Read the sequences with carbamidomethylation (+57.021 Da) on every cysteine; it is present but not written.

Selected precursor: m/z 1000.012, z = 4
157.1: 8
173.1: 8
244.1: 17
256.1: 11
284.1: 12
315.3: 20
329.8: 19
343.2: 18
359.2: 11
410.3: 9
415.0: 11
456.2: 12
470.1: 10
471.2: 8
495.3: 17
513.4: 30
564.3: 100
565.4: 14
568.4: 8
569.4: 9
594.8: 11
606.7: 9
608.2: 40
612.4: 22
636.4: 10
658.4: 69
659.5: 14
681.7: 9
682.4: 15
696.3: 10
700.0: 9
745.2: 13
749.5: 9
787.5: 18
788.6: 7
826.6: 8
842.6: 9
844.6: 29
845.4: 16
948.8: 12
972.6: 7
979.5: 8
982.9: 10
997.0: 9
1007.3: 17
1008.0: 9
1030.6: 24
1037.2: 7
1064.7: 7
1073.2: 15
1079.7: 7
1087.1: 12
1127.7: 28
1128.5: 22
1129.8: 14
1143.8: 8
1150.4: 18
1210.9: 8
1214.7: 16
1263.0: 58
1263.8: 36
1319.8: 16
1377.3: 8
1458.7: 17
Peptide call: TAAVLGVIGGSGVYDLPGLEDVREEAITSPWGEPSDALR
Est. probability: 90%
Next best: n/a
Modified residues: none
Elemental formula: C176H278N46O60
Annotated peaks: y1-H2O (157.1) | b2 (173.1) | b3 (244.1) | y6++ (329.8) | b4 (343.2) | y3 (359.2) | b6 (513.4) | y10++ (564.3) | y11++ (608.2) | b7 (612.4) | y6 (658.4) | y6 M+1 (659.5) | y7 (787.5) | y7 M+1 (788.6) | y8 (844.6) | y8 M+1 (845.4) | y26+++ (972.6) | y18++ (1007.3) | y9 (1030.6) | y10 (1127.7) | y10 M+1 (1128.5) | y11 (1214.7) | y23++ (1263.0) | y26++ (1458.7)

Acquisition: Origin (species): Methylorubrum extorquens PA1. Conditions of this sample: strain: PA1; material: bacterial cells. Proteolysis: trypsin. Fragmentation was carried out by HCD, with Orbitrap Fusion as the instrument. Low-resolution MS/MS; allow 0.5 m/z on fragment masses.